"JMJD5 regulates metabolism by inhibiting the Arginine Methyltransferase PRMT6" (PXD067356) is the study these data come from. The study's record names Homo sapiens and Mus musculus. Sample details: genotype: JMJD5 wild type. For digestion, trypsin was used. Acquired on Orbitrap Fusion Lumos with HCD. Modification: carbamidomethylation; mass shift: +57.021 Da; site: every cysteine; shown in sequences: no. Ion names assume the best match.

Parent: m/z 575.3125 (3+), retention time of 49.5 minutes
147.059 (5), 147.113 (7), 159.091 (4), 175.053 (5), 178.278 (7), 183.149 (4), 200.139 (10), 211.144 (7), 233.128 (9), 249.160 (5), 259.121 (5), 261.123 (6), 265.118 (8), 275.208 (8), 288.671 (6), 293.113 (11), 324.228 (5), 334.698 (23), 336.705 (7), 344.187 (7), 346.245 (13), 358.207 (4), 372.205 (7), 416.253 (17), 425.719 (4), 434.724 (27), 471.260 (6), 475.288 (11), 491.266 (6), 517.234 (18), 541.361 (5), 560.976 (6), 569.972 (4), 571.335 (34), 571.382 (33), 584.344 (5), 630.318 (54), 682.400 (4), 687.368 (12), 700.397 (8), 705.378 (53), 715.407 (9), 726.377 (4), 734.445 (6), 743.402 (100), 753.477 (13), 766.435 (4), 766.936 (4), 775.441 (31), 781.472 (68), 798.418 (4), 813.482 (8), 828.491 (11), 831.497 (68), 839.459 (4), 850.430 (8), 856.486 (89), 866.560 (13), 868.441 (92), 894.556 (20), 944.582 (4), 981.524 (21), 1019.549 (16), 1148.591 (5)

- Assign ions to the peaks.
  147.059: a1, 147.113: y1, 159.091: immonium W, 175.053: b1, 200.139: int. AK, 259.121: b3^2, 265.118: int. YE-CO, 275.208: y2, 288.671: y5^2, 293.113: int. YE, 344.187: y6-H2O^2, 346.245: y3, 372.205: b5^2, 425.719: y7-H2O^2, 434.724: y7^2, 475.288: y4, 491.266: y8^2, 517.234: b3, 630.318: b4, 682.400: y11^2, 687.368: y6-H2O, 705.378: y6, 715.407: a5, 726.377: b5-NH3, 743.402: b5, 766.435: y12-H2O^2, 766.936: y12-H2O^2 13C, 775.441: y12^2, 828.491: a6, 839.459: b6-NH3, 850.430: y7-H2O, 856.486: b6, 868.441: y7, 981.524: y8, 1019.549: b7, 1148.591: b8

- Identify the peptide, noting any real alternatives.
  * (carb)-MWRLLIYETEAKK (confidence 0.90)

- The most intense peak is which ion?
  You are looking at b5 at m/z 743.402, which corresponds to the first 5 residues (MWRLL), charge 1+.

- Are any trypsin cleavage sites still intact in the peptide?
  The peptide has 2, after R3 and K12.